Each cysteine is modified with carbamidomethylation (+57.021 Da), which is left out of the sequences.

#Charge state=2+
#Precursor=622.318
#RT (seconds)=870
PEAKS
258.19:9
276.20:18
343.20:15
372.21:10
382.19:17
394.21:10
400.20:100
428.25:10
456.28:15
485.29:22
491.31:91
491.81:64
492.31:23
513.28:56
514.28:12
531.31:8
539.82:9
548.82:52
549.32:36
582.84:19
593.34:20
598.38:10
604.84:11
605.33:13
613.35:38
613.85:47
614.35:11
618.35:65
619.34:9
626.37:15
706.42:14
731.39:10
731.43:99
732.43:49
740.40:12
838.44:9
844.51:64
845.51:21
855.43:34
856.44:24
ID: FDHLINDLEK, 0.99
Modifications: none | Cleavages seen: 8 of 9 | Source protein: Inorganic phosphate transporter PHO87 (PHO87, P25360) | Residues: 185-194 | Organism: Saccharomyces cerevisiae | Precursor neutral mass: 1242.621 Da | Residues whose order the peaks leave open: E9-K10
Marked peaks:
m/z 276.20: y2
m/z 618.35: y5
m/z 731.43: y6
m/z 844.51: y7
m/z 491.31: y8++
m/z 548.82: y9++
m/z 400.20: b3
m/z 513.28: b4
m/z 626.37: b5
m/z 740.40: b6
m/z 855.43: b7
m/z 428.25: b7++
m/z 258.19: y2-H2O
m/z 382.19: b3-H2O
m/z 838.44: b7-NH3
m/z 485.29: a4
m/z 598.38: a5
m/z 372.21: a3 or y3-NH3
m/z 613.35: parent-H2O++
m/z 514.28: b4 iso1
m/z 619.34: y5 iso1
m/z 732.43: y6 iso1
m/z 845.51: y7 iso1
m/z 856.44: b7 iso1

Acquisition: Source organism: Saccharomyces cerevisiae. The sample: strain: BY4741; material: isolated vacuoles; genotype: vps35 deletion; time: stationary phase. Digest: trypsin. Fragment m/z values are accurate only to about 0.5.